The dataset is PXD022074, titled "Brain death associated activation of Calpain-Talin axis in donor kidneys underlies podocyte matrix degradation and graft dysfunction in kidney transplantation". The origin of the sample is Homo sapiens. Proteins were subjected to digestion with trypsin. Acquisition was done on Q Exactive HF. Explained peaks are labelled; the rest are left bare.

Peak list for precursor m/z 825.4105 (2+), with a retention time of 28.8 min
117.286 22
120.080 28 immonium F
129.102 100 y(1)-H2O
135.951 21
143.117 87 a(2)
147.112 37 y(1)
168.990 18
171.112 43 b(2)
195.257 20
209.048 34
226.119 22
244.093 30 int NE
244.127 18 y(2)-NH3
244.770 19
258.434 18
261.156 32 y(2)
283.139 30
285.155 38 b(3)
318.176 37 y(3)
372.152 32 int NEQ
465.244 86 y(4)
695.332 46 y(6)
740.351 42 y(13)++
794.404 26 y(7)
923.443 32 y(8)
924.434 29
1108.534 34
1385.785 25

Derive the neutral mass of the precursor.
1648.806 Da, the result of (m/z minus 1.00728) times 2.

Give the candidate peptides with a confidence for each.
AVNEQGKEVTEFGNK
P(correct): 0.99

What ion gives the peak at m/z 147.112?
At m/z 147.112: y(1), corresponding to the last residue (K), charge 1+.

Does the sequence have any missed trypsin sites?
Yes; the enzyme missed 1, after K7.